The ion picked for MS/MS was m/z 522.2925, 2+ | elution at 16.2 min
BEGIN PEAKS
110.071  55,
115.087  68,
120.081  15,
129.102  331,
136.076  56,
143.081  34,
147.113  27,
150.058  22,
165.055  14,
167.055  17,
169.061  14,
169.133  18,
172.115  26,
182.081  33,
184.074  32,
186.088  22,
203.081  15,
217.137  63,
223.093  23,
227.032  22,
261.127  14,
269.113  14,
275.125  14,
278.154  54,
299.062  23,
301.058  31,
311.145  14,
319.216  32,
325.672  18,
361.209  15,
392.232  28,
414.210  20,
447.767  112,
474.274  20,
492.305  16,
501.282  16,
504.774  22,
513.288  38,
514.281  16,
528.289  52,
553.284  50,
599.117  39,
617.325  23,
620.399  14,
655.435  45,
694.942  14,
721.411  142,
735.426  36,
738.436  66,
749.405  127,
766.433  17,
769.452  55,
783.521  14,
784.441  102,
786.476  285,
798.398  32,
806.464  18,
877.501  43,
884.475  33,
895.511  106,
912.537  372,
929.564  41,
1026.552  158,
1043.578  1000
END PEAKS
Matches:
- AADRRPVKM (99%)
Formula: C43H78N16O12S; Calculated mass: 1042.5706 Da; Mass error: -0.1 ppm; Bonds covered: 6 of 8; From protein: Coiled-coil domain-containing protein 57 (CCDC57, Q2TAC2); Protein's organism: Homo sapiens; Neutral mass: 1042.570 Da
Explained peaks: [(115.087, "a2"), (143.081, "b2"), (150.058, "y1"), (261.127, "y2-NH3"), (278.154, "y2"), (325.672, "b6-NH3++"), (414.210, "b4"), (447.767, "b8++"), (474.274, "y4"), (513.288, "prec-H2O++"), (553.284, "b5-NH3"), (738.436, "a7"), (749.405, "b7-NH3"), (766.433, "b7"), (769.452, "y6-NH3"), (786.476, "y6"), (877.501, "b8-NH3"), (884.475, "y7-NH3"), (1043.578, "prec")]

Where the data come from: Sampled organism(s): Homo sapiens. Peptides analyzed as is, no protease digest. Spectrometer: orbitrap.